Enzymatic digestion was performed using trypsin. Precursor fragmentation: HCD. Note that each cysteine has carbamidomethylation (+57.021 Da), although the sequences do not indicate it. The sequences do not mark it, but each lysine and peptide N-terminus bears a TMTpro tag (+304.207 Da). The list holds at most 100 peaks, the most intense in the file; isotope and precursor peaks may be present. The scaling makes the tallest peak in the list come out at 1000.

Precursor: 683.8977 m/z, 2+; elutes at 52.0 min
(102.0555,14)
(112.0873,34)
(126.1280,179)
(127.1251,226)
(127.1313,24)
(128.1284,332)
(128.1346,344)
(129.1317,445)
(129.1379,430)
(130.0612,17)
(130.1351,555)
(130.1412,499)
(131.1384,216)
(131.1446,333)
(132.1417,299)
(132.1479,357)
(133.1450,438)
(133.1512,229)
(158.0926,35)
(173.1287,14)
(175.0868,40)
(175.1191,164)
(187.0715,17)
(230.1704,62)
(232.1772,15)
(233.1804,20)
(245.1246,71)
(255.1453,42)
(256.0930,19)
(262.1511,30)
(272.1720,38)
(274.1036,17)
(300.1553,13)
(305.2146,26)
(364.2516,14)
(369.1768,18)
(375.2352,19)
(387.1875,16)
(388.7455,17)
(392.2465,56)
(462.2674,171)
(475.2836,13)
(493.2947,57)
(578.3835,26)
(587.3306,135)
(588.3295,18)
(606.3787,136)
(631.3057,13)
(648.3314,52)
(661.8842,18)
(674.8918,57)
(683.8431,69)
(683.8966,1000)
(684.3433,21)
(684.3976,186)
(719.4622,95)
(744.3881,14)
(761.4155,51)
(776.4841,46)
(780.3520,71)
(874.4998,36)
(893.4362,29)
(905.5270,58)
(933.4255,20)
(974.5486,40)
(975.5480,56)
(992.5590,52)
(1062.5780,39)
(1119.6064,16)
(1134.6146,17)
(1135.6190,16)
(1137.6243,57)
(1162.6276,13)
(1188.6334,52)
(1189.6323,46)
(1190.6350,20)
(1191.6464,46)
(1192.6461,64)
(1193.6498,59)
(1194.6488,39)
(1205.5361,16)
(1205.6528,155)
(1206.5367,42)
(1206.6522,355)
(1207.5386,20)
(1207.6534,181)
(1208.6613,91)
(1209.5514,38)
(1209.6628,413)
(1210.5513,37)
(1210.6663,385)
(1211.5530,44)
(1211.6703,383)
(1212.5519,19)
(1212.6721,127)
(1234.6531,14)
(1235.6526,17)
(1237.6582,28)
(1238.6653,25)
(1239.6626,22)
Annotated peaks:
y1: 175.1191
y2: 262.1511
y3: 375.2352
y4: 462.2674
y6: 648.3314
y7: 761.4155
y8: 874.4998
y9: 975.5480
b1: 392.2465
b2: 493.2947
b3: 606.3787
b4: 719.4622
b5: 776.4841
b6: 905.5270
b7: 992.5590
y1-17: 158.0926
y2-17: 245.1246
y6-17: 631.3057
y7-17: 744.3881
b2-18: 475.2836
b7-18: 974.5486
a1: 364.2516
a3: 578.3835
prec-18^2: 674.8918
prec^2: 683.8966
GES-18 internal: 256.0930
GES internal: 274.1036
IGE internal: 300.1553
IGES internal: 387.1875
imm. E: 102.0555
imm. R-17: 112.0873
cleaved tag: 305.2146
tag reporter: 126.1280
tag reporter: 127.1251
tag reporter: 127.1313
tag reporter: 128.1284
tag reporter: 128.1346
tag reporter: 129.1317
tag reporter: 129.1379
tag reporter: 130.1351
tag reporter: 130.1412
tag reporter: 131.1384
tag reporter: 131.1446
tag reporter: 132.1417
tag reporter: 132.1479
tag reporter: 133.1450
tag reporter: 133.1512
prec^2 M+1: 684.3976
Proposed peptides:
1. STIIGESISR	99%
Modified residues: only the fixed ones | Elemental formula: C52[13C]7H104N14[15N]2O20 | Calculated mass: 1365.7788 Da | Precursor error: +1.5 ppm | Share of listed intensity explained: 68% | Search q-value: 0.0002 | From protein: Arginine--tRNA ligase, cytoplasmic (RARS1, P54136) | Observed mass: 1365.781 Da | Order taken from the database: none